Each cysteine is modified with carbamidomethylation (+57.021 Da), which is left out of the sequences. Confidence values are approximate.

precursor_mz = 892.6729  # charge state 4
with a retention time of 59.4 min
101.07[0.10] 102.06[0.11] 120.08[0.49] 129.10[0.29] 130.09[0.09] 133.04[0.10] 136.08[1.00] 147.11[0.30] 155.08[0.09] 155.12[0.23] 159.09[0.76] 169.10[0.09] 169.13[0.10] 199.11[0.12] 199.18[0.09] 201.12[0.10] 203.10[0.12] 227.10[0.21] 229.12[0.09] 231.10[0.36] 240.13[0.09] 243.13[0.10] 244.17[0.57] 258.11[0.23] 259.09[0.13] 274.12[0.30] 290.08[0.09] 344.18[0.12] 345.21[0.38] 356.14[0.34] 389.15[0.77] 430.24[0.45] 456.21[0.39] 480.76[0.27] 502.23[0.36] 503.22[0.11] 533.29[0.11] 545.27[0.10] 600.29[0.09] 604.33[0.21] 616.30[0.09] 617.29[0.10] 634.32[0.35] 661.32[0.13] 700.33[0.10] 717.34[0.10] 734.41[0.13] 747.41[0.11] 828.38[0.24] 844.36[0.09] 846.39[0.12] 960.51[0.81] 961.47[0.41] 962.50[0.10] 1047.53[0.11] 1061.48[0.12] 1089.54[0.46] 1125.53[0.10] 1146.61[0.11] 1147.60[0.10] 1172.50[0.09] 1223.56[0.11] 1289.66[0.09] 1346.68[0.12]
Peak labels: 101.07: imm Q, 102.06: imm E, 120.08: imm F, 129.10: y1-H2O, 130.09: y1-NH3, 133.04: imm C(cam), 136.08: imm Y, 147.11: y1, 159.09: imm W, 169.10: internal-PA, 199.11: internal-PT, 201.12: internal-SI, 203.10: internal-TT, 227.10: internal-EP, 229.12: internal-DL, 231.10: internal-EE-CO, 243.13: internal-IE, 244.17: y2, 258.11: internal-QE, 259.09: internal-EE, 274.12: b2, 345.21: y3, 356.14: internal-EPE, 389.15: b3, 456.21: internal-PTQE, 480.76: y8++, 502.23: b4, 545.27: y9++, 616.30: internal-PEEFL, 700.33: b6, 717.34: internal-PEEFLT, 734.41: y6, 828.38: b7, 960.51: y8, 1089.54: y9, 1125.53: b10, 1289.66: y11, 1346.68: y12
Peptide candidates:
1) [Carbamyl]-VMDLPTQEPALGTTCYASGWGSIEPEEFLTPK	high, 90%
Molecular formula: C158H239N37O53S2; Calculated mass: 3566.6585 Da; Precursor error: +1.1 ppm; Matched intensity: 73%; Backbone bonds with an ion: 14 of 31; Protein: Prostate-specific antigen (KLK3, P07288); Observed mass: 3566.662 Da; Order not fixed by the main ion series: V1-M2, P5-T6, E8-A10, L11-W20, S22-I23, P25-E26, E27-L29

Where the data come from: The sample was taken from Homo sapiens. enzyme=trypsin. Fragment ions were generated by HCD.